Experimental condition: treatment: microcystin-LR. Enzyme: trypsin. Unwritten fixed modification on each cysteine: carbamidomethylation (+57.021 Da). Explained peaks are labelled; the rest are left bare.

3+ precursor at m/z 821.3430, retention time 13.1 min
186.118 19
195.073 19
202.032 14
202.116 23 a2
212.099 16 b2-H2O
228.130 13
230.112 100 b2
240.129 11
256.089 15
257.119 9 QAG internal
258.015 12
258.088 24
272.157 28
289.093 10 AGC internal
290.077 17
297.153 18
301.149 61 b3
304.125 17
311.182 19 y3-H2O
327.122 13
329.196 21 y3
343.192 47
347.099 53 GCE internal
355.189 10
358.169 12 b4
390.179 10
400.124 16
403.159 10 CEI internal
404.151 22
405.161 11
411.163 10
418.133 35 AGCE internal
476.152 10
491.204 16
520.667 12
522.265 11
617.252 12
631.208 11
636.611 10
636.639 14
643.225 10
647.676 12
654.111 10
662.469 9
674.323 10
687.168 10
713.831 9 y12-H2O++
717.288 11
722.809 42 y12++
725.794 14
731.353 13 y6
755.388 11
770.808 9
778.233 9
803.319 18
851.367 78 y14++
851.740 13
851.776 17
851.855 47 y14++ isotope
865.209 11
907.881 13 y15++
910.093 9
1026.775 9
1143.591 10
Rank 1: TQAGCEIPCPDNSHYELCGPR via the M+1 peak 85%
Calculated monoisotopic mass: 2460.0257 Da
Share of listed intensity explained: 47%
Order not shown by the fragments: T1-Q2, C5-E6, P8-C9, P10-Y15, E16-C18, G19-R21